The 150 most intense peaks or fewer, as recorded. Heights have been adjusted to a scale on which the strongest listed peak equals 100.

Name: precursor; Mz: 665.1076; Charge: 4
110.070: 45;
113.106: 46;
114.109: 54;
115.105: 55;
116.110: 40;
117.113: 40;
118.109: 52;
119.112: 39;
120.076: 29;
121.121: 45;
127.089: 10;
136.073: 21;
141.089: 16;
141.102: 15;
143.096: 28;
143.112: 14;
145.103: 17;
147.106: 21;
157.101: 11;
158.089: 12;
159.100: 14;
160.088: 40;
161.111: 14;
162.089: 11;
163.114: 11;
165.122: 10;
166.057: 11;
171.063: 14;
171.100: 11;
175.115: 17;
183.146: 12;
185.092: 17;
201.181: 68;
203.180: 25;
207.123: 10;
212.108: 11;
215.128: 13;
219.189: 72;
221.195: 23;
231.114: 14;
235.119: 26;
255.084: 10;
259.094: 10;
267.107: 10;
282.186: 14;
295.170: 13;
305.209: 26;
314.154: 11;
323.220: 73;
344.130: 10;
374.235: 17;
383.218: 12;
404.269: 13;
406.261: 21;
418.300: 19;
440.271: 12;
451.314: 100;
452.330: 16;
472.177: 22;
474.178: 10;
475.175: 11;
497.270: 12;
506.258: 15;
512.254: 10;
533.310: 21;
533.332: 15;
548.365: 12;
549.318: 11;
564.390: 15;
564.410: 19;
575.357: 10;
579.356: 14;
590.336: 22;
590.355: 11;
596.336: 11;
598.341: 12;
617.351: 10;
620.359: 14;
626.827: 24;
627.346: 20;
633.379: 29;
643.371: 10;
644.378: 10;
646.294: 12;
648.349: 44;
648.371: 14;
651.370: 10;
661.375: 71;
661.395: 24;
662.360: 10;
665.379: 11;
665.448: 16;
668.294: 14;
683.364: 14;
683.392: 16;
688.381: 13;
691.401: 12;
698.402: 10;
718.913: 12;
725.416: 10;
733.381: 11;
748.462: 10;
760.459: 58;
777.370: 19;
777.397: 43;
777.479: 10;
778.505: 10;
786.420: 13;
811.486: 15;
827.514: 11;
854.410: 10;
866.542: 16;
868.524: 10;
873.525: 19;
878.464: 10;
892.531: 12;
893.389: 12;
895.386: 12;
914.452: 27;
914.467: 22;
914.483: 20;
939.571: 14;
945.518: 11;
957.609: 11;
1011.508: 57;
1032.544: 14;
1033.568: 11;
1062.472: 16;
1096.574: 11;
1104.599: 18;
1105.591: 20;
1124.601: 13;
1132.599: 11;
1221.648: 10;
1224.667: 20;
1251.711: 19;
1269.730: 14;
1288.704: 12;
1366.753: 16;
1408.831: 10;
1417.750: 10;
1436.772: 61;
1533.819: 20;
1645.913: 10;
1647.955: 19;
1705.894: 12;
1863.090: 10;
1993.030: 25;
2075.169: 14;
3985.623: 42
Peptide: [iTRAQ8plex]-TSSASRPNFLAPLPHEMTQLR [almost certain]
Modified residues: an iTRAQ 8-plex tag on the N-terminus; Elemental formula: C109[13C]7H189N34[15N]O34S; Precursor mass error: -1.8 ppm; Matched intensity: 27%; Bond coverage: 11 of 20; Source protein: SH3 and PX domain-containing protein 2B (Sh3pxd2b, A2AAY5); Species: Mus musculus
Fragment matches:
- y5, 648.349
- y6 +E, 777.397
- y7 +H, 914.452
- y8 +P, 1011.508
- y8^2, 506.258
- y9 +L, 1124.601
- y10 +P, 1221.648
- b1 +[iTRAQ8plex]-T, 406.261
- b4 +SSA, 651.370
- b8, 1105.591
- b9^2 +F, 626.827
- b10^2 +L, 683.364
- b11 +A, 1436.772
- b12 +P, 1533.819
- b16-NH3, 1993.030
- Imm-H, 110.070
- reporter, 113.106
- reporter, 114.109
- reporter, 115.105
- reporter, 116.110
- reporter, 117.113
- reporter, 118.109
- reporter, 119.112
- reporter, 121.121

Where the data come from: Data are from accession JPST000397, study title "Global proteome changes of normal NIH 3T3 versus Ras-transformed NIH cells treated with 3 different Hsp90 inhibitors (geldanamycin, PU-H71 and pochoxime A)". Derived from Mus musculus. Proteins were subjected to digestion with trypsin. Instrument | TripleTOF 5600.